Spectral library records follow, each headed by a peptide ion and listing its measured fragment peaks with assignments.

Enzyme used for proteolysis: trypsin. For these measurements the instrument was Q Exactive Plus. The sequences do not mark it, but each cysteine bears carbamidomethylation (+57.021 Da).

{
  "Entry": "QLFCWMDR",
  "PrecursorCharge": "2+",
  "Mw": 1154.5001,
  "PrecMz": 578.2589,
  "productMz": [84.045, 84.081, 86.097, 101.071, 110.071, 120.081, 129.102, 130.086, 133.043, 136.075, 147.113, 159.092, 165.102, 169.097, 175.119, 185.128, 196.144, 197.128, 214.155, 224.140, 228.134, 233.164, 242.150, 245.129, 290.145, 308.106, 341.217, 355.067, 356.069, 384.150, 421.186, 457.686, 529.254, 557.784, 569.251, 607.266, 628.323, 767.298, 807.418, 914.363],
  "ab": [166, 136, 792, 70, 114, 1000, 230, 55, 185, 172, 108, 65, 74, 75, 382, 46, 396, 263, 316, 246, 143, 62, 151, 57, 118, 76, 72, 49, 73, 58, 211, 44, 65, 52, 624, 480, 62, 441, 71, 648],
  "ion": ["imm Q-NH3", "", "imm L/I", "a1", "", "imm F", "", "", "imm C(cam)", "", "", "imm W", "", "", "y1", "", "", "", "a2", "b2-H2O", "", "", "b2", "", "y2", "internal FC", "", "", "", "y5^2", "y3", "y6^2", "", "", "parent-H2O^2", "y4", "", "y5", "", "y6"]
}
Confidence: 99%

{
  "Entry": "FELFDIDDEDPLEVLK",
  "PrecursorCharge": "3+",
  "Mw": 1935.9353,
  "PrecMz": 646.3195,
  "productMz": [147.113, 217.081, 245.076, 277.118, 349.725, 390.201, 487.217, 488.306, 575.846, 652.302, 698.447, 813.471, 1057.529],
  "ab": [172, 141, 154, 556, 521, 231, 173, 141, 167, 177, 1000, 265, 170],
  "ion": ["y1", "internal DE-CO", "internal DE", "b2", "y6^2", "b3", "", "y4", "", "b5", "y6", "y7", "y9"]
}
Confidence: 99%